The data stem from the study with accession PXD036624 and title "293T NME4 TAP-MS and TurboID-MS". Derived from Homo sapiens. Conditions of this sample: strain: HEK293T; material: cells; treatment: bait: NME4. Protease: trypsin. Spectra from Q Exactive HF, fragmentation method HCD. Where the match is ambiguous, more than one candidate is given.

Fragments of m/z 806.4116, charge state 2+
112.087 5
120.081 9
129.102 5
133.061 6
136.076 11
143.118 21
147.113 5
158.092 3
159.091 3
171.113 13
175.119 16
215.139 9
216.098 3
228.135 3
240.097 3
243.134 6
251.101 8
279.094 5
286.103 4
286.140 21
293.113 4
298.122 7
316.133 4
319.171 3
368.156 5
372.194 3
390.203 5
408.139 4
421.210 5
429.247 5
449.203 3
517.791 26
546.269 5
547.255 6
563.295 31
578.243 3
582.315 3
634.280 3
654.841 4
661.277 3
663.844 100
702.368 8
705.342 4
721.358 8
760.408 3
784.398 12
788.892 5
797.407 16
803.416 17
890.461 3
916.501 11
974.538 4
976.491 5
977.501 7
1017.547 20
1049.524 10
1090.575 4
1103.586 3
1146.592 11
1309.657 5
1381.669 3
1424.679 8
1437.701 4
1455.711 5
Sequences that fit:
#1 AVDYETLTRPFSGR	99%
Calculated monoisotopic mass: 1610.8053 Da | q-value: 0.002 | Source protein: Small ribosomal subunit protein mS34 (MRPS34, P82930) | Location: 35-48 | Protein's organism: Homo sapiens
Matched peaks: 112.087 = immonium R-NH3; 120.081 = immonium F; 136.076 = immonium Y; 143.118 = a2; 158.092 = y1-NH3; 171.113 = b2; 175.119 = y1; 215.139 = int. TL; 286.140 = b3; 293.113 = int. YE; 319.171 = y3; 408.139 = int. DYE; 421.210 = a4; 449.203 = b4; 517.791 = y9(2+); 546.269 = y5-NH3; 563.295 = y5; 578.243 = b5; 582.315 = y10(2+); 654.841 = y11-H2O(2+); 661.277 = b6-H2O; 663.844 = y11(2+); 702.368 = y6-NH3; 721.358 = y12(2+); 797.407 = precursor-H2O(2+); 803.416 = y7-NH3; 916.501 = y8-NH3; 1017.547 = y9-NH3; 1049.524 = b9; 1309.657 = y11-NH3; 1424.679 = y12-NH3; 1437.701 = b13